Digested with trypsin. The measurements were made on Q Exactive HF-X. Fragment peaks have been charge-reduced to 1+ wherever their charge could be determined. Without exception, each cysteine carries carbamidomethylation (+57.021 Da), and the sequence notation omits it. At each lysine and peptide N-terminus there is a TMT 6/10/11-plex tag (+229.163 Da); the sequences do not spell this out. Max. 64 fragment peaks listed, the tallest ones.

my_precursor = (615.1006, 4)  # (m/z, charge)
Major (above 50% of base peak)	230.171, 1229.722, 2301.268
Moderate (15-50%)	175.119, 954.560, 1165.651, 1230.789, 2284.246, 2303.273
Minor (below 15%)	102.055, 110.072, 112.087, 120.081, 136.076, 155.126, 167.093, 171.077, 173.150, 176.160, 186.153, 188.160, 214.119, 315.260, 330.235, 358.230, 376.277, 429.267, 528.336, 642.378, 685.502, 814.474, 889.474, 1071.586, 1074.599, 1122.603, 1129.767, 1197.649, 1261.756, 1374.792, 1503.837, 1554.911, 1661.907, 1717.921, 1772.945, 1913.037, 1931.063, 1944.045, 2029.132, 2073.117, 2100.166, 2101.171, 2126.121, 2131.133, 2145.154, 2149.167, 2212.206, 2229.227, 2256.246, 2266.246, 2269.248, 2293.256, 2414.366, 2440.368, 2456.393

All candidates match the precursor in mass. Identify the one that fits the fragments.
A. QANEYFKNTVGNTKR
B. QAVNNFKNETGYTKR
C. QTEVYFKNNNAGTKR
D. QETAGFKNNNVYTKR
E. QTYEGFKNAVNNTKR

Choice B, QAVNNFKNETGYTKR. Ion types: b and y; matched: 5 for A, 13 for B, 3 for C, 4 for D and 3 for E.

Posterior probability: 99%
Peaks accounted for: immonium E = 102.055 | immonium R-NH3 = 112.087 | immonium F = 120.081 | immonium Y = 136.076 | y1 = 175.119 | tag ion = 230.171 | a1 = 330.235 | b1 = 358.230 | b2 = 429.267 | b3 = 528.336 | b4 = 642.378 | y6 = 954.560 | y8 = 1197.649 | b8 = 1374.792 | b9 = 1503.837 | y9 = 1554.911 | b11 = 1661.907 | y12-NH3 = 1913.037 | y13 = 2029.132 | y14 = 2100.166 | y14 isotope = 2101.171 | b14-NH3 = 2266.246